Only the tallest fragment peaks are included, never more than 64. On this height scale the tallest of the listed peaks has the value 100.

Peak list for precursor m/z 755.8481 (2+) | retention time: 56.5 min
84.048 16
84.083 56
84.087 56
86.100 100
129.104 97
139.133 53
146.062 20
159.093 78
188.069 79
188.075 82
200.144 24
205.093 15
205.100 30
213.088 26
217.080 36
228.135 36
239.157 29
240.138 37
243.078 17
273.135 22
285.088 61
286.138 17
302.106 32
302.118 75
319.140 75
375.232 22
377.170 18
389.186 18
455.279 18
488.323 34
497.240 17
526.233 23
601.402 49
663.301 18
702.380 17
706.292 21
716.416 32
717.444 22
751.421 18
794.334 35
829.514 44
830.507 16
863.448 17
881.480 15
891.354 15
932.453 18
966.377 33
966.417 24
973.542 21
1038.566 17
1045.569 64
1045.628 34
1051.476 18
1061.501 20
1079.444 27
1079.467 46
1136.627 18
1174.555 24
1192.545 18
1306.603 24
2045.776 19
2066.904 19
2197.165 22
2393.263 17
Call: MEKEFEDGIINW - 0.99
Formula: C68H99N15O22S
Calculated monoisotopic mass: 1509.6810 Da
Cleavages seen: 6 of 11
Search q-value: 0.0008
Protein: Bcl-2-related protein A1 (BCL2A1, Q16548)
Protein positions: 75-86
Annotated peaks:
W immonium 159.093
y1 205.100
b2-H2O 243.078
int. DGI 286.138
y2-NH3 302.118
y2 319.140
b3 389.186
b6 794.334
b7-H2O 891.354
b8 966.377
a9 1051.476
b9 1079.467
b10-H2O 1174.555
b10 1192.545
b11 1306.603

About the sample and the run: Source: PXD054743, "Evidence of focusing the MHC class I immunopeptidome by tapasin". The sample is from Homo sapiens. The sample: strain: LCL 721.220; material: B-lymphoblast cell line; genotype: HLA-B*44:02 with tapasin; extract: MHC class I immunoaffinity purified peptides, acid eluted; fraction: 8. The peptides went into the measurement without being digested by a protease. MS/MS acquired on TripleTOF 5600.